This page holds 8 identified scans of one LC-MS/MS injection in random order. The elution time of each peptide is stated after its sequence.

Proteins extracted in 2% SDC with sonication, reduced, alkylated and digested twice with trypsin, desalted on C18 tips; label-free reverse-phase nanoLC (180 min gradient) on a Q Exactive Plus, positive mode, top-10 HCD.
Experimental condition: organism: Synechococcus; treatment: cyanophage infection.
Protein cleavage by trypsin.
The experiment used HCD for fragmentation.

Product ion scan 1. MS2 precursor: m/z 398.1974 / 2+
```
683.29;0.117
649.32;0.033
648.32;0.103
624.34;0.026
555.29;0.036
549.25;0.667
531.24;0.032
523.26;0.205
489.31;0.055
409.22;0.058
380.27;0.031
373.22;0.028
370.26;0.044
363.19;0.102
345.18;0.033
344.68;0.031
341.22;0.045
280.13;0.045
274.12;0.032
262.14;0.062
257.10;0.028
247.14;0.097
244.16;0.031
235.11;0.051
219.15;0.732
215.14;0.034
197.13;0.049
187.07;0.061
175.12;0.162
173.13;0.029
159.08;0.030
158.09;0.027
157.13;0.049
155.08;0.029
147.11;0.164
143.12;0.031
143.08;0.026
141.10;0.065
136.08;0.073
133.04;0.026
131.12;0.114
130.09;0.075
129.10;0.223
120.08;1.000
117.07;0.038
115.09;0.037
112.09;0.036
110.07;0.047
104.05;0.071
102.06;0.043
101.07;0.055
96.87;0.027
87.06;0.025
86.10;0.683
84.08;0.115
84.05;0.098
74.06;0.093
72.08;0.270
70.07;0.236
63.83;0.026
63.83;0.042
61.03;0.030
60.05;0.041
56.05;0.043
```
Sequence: FVGETDK
Assignment confidence: near certain
Labelled peaks: 72.08 -> V immonium; 74.06 -> T immonium; 84.05 -> E-H2O immonium; 84.08 -> K-NH3 immonium; 102.06 -> E immonium; 120.08 -> F immonium; 129.10 -> y_1-H2O+; 130.09 -> y_1-NH3+; 147.11 -> y_1+; 159.08 -> internal GE-CO; 187.07 -> internal GE; 219.15 -> a_2+; 247.14 -> b_2+; 262.14 -> y_2+; 345.18 -> y_3-H2O+; 363.19 -> y_3+; 531.24 -> y_5-H2O+; 549.25 -> y_5+; 648.32 -> y_6+
Elution time: 51.6 minutes

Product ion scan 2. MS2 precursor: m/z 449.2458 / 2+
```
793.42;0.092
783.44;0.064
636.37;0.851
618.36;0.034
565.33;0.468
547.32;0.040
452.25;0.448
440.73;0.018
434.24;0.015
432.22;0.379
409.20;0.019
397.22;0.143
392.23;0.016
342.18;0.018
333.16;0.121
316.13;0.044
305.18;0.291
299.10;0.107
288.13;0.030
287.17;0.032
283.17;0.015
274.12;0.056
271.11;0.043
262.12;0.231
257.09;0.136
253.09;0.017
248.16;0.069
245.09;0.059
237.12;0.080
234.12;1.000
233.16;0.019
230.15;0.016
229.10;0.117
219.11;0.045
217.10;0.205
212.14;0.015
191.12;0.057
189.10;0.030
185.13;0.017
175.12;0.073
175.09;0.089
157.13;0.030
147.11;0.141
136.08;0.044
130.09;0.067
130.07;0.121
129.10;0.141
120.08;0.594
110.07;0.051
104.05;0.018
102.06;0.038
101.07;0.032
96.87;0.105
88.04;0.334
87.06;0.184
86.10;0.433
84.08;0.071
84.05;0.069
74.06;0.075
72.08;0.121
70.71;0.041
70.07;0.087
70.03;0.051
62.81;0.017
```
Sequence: NFALFGTK
Assignment confidence: near certain
Labelled peaks: 74.06 -> T immonium; 84.08 -> K-NH3 immonium; 86.10 -> L/I immonium; 87.06 -> a_1+; 120.08 -> F immonium; 129.10 -> y_1-H2O+; 130.09 -> y_1-NH3+; 147.11 -> y_1+; 157.13 -> internal AL-CO; 185.13 -> internal AL; 191.12 -> internal FA-CO; 219.11 -> internal FA; 230.15 -> y_2-H2O+; 234.12 -> a_2+; 245.09 -> b_2-NH3+; 248.16 -> y_2+; 262.12 -> b_2+; 283.17 -> y_5++; 287.17 -> y_3-H2O+; 305.18 -> y_3+; 316.13 -> b_3-NH3+; 333.16 -> b_3+; 392.23 -> y_7++; 434.24 -> y_4-H2O+; 440.73 -> precursor-NH3++; 452.25 -> y_4+; 547.32 -> y_5-H2O+; 565.33 -> y_5+; 618.36 -> y_6-H2O+; 636.37 -> y_6+; 783.44 -> y_7+
Elution time: 146.9 minutes

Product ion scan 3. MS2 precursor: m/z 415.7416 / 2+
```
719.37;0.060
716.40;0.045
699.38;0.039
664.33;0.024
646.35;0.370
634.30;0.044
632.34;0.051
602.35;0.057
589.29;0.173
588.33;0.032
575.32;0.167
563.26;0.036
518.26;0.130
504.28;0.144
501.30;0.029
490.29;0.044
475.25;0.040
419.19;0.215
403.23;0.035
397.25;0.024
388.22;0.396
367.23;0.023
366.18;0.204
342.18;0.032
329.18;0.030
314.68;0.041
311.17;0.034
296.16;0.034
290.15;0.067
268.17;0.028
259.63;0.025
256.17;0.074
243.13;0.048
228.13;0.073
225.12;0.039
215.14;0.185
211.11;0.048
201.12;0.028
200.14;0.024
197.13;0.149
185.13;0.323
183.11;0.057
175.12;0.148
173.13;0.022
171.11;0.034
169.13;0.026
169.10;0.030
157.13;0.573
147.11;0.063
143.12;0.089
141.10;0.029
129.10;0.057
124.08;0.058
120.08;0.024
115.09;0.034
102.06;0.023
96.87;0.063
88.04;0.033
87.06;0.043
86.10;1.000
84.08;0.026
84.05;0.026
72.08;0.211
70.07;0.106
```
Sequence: ALAATVER
Assignment confidence: near certain
Labelled peaks: 72.08 -> V immonium; 84.05 -> E-H2O immonium; 86.10 -> L/I immonium; 102.06 -> E immonium; 157.13 -> a_2+; 173.13 -> internal TV-CO; 175.12 -> y_1+; 183.11 -> internal TV-H2O; 185.13 -> b_2+; 201.12 -> internal TV; 256.17 -> b_3+; 314.68 -> y_6-H2O++; 403.23 -> y_3+; 504.28 -> y_4+; 575.32 -> y_5+; 646.35 -> y_6+
Probable co-eluting peptide: LNTIPGSK [z=2] - 147.11 -> y_1+; 228.13 -> b_2+; 329.18 -> b_3+; 388.22 -> y_4+; 501.30 -> y_5+; 602.35 -> y_6+; 716.40 -> y_7+
Elution time: 61.2 minutes

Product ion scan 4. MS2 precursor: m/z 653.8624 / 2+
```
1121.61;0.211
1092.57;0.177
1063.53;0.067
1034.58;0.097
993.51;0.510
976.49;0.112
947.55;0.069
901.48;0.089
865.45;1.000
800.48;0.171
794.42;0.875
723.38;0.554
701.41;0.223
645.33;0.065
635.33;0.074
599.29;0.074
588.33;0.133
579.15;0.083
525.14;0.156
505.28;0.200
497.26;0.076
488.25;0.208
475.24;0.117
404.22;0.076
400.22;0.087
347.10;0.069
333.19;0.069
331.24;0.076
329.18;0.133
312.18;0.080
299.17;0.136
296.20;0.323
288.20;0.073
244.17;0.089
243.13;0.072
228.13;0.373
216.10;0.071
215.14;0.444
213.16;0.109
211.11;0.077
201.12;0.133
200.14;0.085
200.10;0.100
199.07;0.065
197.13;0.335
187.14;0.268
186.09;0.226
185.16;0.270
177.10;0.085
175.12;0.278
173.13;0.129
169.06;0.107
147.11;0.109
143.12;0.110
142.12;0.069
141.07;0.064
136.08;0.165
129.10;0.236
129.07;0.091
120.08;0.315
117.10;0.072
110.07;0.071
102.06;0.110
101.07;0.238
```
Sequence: LTVQAAAFTASAR
Assignment confidence: near certain
Labelled peaks: 101.07 -> Q immonium; 120.08 -> F immonium; 173.13 -> internal TV-CO; 175.12 -> y_1+; 187.14 -> a_2+; 197.13 -> b_2-H2O+; 200.10 -> internal QA; 200.14 -> internal VQ-CO; 201.12 -> internal TV; 215.14 -> b_2+; 228.13 -> internal VQ; 296.20 -> b_3-H2O+; 299.17 -> internal VQA; 329.18 -> internal TVQ; 333.19 -> y_3+; 400.22 -> internal TVQA; 404.22 -> y_4+; 497.26 -> y_10++; 505.28 -> y_5+; 723.38 -> y_7+; 794.42 -> y_8+; 865.45 -> y_9+; 976.49 -> y_10-NH3+; 993.51 -> y_10+; 1092.57 -> y_11+
Elution time: 127.8 minutes

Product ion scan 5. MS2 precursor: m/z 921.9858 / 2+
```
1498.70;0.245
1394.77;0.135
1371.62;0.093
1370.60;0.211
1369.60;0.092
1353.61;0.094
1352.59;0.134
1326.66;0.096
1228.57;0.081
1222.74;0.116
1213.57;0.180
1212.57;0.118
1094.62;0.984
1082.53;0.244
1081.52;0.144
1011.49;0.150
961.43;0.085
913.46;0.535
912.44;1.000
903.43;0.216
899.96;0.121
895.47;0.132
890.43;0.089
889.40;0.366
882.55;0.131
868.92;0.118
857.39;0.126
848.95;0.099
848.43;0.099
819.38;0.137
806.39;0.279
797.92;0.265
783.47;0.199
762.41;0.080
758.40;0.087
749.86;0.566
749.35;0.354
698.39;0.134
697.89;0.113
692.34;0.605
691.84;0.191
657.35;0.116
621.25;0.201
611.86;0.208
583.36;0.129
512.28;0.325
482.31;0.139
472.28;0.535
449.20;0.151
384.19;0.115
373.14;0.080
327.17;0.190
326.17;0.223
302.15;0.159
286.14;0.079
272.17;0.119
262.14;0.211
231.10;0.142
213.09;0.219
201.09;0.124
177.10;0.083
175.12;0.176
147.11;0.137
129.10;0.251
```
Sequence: FTAEGDKPDVTVTPIPR
Assignment confidence: near certain
Labelled peaks: 175.12 -> y_1+; 272.17 -> y_2+; 302.15 -> b_3-H2O+; 373.14 -> internal AEGD; 449.20 -> b_4+; 482.31 -> y_4+; 583.36 -> y_5+; 611.86 -> y_11++; 621.25 -> b_6+; 697.89 -> y_13++; 698.39 -> y_13++ 13C; 749.35 -> b_7+; 762.41 -> y_14++; 783.47 -> y_7+; 797.92 -> y_15++; 882.55 -> y_8+; 961.43 -> b_9+; 1094.62 -> y_10+; 1394.77 -> y_13+
Elution time: 118.5 minutes

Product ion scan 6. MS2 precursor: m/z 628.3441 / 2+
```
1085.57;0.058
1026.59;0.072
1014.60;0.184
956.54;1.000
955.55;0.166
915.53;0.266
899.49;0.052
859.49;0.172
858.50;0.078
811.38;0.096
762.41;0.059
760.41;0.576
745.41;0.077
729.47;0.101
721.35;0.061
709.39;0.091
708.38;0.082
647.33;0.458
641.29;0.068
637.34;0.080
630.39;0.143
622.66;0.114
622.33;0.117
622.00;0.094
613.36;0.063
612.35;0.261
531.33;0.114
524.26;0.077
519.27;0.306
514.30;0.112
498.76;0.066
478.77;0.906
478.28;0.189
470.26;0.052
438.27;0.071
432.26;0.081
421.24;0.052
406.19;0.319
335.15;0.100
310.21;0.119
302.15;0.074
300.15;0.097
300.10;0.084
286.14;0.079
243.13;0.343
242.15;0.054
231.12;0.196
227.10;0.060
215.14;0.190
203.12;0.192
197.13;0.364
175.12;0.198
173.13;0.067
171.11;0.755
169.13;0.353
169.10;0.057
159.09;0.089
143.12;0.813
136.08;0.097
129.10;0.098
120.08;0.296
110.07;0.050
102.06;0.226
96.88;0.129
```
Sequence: GLEPVLQLAC[+57.0215]R
Assignment confidence: near certain
Labelled peaks: 102.06 -> E immonium; 143.12 -> a_2+; 169.13 -> internal PV-CO; 171.11 -> b_2+; 175.12 -> y_1+; 197.13 -> internal PV; 227.10 -> internal EP; 242.15 -> internal LQ; 300.15 -> b_3+; 310.21 -> internal PVL; 335.15 -> y_2+; 406.19 -> y_3+; 438.27 -> internal PVLQ; 470.26 -> y_8-NH3++; 478.77 -> y_8++; 519.27 -> y_4+; 647.33 -> y_5+; 760.41 -> y_6+; 859.49 -> y_7+; 956.54 -> y_8+; 1085.57 -> y_9+
Probable co-eluting peptide: LEVGEVVVGTVR [z=2] - 243.13 -> b_2+; 432.26 -> y_4+; 531.33 -> y_5+; 630.39 -> y_6+; 729.47 -> y_7+; 858.50 -> y_8+; 915.53 -> y_9+; 1014.60 -> y_10+
Elution time: 157.5 minutes

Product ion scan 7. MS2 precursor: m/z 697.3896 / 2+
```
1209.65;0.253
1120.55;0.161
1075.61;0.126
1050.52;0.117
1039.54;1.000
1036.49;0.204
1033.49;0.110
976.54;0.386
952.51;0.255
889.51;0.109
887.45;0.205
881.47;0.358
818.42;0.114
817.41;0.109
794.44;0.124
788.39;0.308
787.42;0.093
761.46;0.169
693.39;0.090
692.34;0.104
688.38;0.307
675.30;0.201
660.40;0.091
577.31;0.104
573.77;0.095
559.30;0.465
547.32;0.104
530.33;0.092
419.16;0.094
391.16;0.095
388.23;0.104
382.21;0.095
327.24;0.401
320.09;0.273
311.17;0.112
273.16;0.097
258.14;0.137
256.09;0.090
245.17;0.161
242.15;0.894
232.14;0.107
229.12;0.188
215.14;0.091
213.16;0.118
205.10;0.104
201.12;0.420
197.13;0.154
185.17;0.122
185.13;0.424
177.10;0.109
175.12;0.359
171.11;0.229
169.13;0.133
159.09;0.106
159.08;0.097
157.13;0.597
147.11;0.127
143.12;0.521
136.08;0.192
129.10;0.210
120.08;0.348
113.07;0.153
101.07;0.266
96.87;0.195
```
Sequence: ALGISASTYAQALK
Assignment confidence: near certain
Labelled peaks: 101.07 -> Q immonium; 129.10 -> y_1-H2O+; 136.08 -> Y immonium; 147.11 -> y_1+; 157.13 -> a_2+; 185.13 -> b_2+; 242.15 -> b_3+; 258.14 -> internal GIS; 530.33 -> y_5+; 693.39 -> y_6+; 794.44 -> y_7+; 881.47 -> y_8+; 952.51 -> y_9+; 1039.54 -> y_10+; 1209.65 -> y_12+
Elution time: 148.2 minutes

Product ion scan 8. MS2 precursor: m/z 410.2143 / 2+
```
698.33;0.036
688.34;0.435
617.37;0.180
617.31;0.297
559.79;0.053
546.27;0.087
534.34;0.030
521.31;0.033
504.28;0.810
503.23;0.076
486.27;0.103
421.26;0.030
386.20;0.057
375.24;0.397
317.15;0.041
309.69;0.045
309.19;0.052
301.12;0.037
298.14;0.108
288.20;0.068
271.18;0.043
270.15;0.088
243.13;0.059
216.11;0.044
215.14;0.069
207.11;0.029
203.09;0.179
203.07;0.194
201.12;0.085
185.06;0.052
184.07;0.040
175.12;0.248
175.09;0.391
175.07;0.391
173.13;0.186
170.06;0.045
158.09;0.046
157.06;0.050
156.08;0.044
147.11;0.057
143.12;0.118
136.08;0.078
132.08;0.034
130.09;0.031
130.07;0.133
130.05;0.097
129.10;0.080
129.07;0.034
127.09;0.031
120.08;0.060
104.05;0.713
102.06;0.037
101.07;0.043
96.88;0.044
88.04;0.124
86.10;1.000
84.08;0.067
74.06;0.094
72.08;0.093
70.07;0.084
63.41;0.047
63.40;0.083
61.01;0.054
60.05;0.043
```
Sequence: DSLESLR
Assignment confidence: near certain
Labelled peaks: 60.05 -> S immonium; 86.10 -> L/I immonium; 88.04 -> a_1+; 102.06 -> E immonium; 158.09 -> y_1-NH3+; 173.13 -> internal SL-CO; 175.07 -> a_2+; 175.12 -> y_1+; 185.06 -> b_2-H2O+; 201.12 -> internal SL; 203.07 -> b_2+; 215.14 -> internal LE-CO; 243.13 -> internal LE; 271.18 -> y_2-NH3+; 288.20 -> y_2+; 298.14 -> b_3-H2O+; 309.19 -> y_5++; 375.24 -> y_3+; 486.27 -> y_4-H2O+; 504.28 -> y_4+; 617.37 -> y_5+
Elution time: 87.7 minutes